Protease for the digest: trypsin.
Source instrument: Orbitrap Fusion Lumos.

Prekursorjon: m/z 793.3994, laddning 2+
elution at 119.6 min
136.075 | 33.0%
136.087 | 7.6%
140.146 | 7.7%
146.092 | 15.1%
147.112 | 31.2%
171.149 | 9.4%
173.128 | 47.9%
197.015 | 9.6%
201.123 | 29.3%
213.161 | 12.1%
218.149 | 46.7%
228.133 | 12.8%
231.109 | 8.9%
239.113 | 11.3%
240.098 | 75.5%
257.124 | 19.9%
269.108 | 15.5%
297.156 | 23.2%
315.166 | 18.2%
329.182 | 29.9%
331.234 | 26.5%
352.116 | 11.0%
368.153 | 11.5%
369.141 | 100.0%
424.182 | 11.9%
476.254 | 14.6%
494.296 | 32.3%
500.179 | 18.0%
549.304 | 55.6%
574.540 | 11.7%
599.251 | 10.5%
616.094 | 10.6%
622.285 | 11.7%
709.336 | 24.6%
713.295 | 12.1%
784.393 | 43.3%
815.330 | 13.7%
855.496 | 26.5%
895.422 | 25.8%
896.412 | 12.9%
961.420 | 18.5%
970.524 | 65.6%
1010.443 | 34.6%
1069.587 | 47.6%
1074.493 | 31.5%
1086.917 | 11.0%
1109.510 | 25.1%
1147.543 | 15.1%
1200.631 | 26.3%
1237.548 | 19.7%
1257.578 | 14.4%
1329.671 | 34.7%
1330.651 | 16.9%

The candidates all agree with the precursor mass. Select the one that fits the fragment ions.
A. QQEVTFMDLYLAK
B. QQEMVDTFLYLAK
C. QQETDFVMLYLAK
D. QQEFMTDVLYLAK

Chosen: B (QQEMVDTFLYLAK). Matched b and y ion counts: 7 for A, 10 for B, 7 for C and 7 for D.

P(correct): 99%
What each peak is:
| m/z | ion |
|---|---|
| 136.075 | imm(Y) |
| 147.112 | y1+ |
| 201.123 | y2-NH3+ |
| 218.149 | y2+ |
| 239.113 | b2-H2O+ |
| 240.098 | b2-NH3+ |
| 257.124 | b2+ |
| 331.234 | y3+ |
| 368.153 | b3-H2O+ |
| 369.141 | b3-NH3+ |
| 494.296 | y4+ |
| 500.179 | b4-NH3+ |
| 599.251 | b5-NH3+ |
| 713.295 | b6-H2O+ |
| 784.393 | parent-H2O++ |
| 815.330 | b7-NH3+ |
| 855.496 | y7+ |
| 970.524 | y8+ |
| 1069.587 | y9+ |
| 1074.493 | b9-H2O+ |
| 1200.631 | y10+ |
| 1237.548 | b10-H2O+ |
| 1329.671 | y11+ |